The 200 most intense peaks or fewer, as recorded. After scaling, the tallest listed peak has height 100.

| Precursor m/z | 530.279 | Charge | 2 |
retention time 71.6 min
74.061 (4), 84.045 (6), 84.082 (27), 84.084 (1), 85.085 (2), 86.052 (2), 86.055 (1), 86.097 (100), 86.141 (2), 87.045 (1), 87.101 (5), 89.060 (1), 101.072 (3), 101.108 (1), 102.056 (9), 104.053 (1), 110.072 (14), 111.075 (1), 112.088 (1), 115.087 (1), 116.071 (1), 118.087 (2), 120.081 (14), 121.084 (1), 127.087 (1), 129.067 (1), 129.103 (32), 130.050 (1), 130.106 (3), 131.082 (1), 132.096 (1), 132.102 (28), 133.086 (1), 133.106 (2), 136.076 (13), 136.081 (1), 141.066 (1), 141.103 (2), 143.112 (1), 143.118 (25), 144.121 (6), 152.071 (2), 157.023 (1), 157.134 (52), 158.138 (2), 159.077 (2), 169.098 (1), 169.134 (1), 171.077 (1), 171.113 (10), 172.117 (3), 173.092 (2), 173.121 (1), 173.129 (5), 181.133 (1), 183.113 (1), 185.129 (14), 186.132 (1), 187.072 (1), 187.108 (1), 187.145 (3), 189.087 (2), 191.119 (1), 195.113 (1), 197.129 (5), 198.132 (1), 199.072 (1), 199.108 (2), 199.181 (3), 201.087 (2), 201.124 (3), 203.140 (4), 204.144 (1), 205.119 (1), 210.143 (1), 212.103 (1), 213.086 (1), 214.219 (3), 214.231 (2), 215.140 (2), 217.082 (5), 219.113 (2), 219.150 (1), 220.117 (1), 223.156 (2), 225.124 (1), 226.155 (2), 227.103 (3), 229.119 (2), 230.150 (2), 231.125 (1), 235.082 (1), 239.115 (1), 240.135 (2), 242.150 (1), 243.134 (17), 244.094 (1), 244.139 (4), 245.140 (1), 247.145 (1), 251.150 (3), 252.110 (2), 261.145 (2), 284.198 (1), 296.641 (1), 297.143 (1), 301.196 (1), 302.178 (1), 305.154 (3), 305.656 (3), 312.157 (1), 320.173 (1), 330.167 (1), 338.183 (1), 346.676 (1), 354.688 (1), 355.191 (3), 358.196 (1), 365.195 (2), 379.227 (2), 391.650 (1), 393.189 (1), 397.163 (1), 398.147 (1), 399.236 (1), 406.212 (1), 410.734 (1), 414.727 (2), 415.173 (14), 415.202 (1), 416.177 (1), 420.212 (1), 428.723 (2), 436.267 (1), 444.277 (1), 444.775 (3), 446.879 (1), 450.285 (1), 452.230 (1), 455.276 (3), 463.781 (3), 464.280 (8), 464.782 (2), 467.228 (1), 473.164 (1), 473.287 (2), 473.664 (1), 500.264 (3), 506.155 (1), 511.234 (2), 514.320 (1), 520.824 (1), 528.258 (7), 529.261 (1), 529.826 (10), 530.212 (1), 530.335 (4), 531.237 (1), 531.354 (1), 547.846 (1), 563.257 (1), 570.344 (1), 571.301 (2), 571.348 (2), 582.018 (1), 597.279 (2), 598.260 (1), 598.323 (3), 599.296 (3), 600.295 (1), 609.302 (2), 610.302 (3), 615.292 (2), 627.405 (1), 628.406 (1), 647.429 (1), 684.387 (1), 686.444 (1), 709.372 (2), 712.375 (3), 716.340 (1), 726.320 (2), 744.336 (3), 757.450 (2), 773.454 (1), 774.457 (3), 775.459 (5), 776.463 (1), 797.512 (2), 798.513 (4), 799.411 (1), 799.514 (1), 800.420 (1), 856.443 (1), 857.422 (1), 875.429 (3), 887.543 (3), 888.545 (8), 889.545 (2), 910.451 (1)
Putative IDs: {"ALYNHISEL": "secure"}
Elemental formula: C48H74N12O15
Monoisotopic mass: 1058.5397 Da
Matched intensity: 48%
Backbone bonds with an ion: 6 of 8
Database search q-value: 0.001
Species: Homo sapiens
Neutral mass: 1058.543 Da
Order taken from the database: A1-L2, Y3-N4
Fragment annotation:
imm(L/I): 86.097
a2: 157.134
y1: 132.102
y2-H2O: 243.134
b2: 185.129
imm(H): 110.072
internal-YNH: 415.173
imm(Y): 136.076
imm(E): 102.056
internal-LYNH: 528.258
imm(E-H2O): 84.045
imm(L/I)+i: 87.101
internal-IS-CO: 173.129
internal-SE: 217.082
y2-H2O+i: 244.139
internal-HI: 251.150
b5: 599.296
internal-IS: 201.124
y7: 875.429
b6: 712.375
y5: 598.323
internal-NH: 252.110
internal-SE-CO: 189.087
a2+i: 158.138
y1+i: 133.106
internal-NHI: 365.195
internal-HI-CO: 223.156
a5: 571.301
y2: 261.145
internal-IS-H2O: 183.113
internal-SE-H2O: 199.072
internal-YNH+i: 416.177
a6: 684.387
internal-HIS: 338.183
y7-H2O: 857.422
b8-H2O: 910.451
b7: 799.411
b5+i: 600.295
y2-H2O+2i: 245.140
internal-LYNH+i: 529.261
internal-NHIS: 452.230
b2+i: 186.132
internal-HIS-H2O: 320.173
internal-HISE: 467.228
y3-H2O: 330.167
imm(H)+i: 111.075

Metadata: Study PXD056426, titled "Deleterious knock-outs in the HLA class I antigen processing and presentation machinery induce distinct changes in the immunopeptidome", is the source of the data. Material from Homo sapiens was analysed. The sample: strain: HAP1; material: cultured cells; extract: HLA class I immunopeptides (W6/32 immunoprecipitation). The analysis was done without digesting the sample with a protease. MS instrument: Q Exactive HF | fragmentation: HCD.